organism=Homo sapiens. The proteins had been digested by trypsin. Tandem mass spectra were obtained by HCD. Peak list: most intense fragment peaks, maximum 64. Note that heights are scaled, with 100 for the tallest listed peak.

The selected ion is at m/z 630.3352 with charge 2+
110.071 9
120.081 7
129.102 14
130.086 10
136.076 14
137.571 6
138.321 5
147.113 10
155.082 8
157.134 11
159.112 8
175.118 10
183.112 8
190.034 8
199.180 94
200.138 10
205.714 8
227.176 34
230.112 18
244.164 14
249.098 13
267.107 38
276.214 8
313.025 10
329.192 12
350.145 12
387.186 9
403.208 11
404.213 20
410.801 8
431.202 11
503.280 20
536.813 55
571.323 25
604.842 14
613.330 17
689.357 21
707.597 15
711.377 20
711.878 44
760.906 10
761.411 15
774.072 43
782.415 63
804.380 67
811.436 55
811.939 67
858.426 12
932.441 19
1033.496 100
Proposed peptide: LLTQN(deam)WVQEK - highly likely
Mods: deamidation on N5 | Formula: C57H90N14O18 | Explained intensity: 37% | Taxon: Homo sapiens | Measured neutral mass: 1258.656 Da | Residues whose order the peaks leave open: Q8-E9
Assignments:
  147.113 y1
  404.213 y3
  503.280 y4
  689.357 y5
  804.380 y6
  932.441 y7
  1033.496 y8
  227.176 b2
  129.102 y1-H2O
  130.086 y1-NH3
  387.186 y3-NH3
  199.180 a2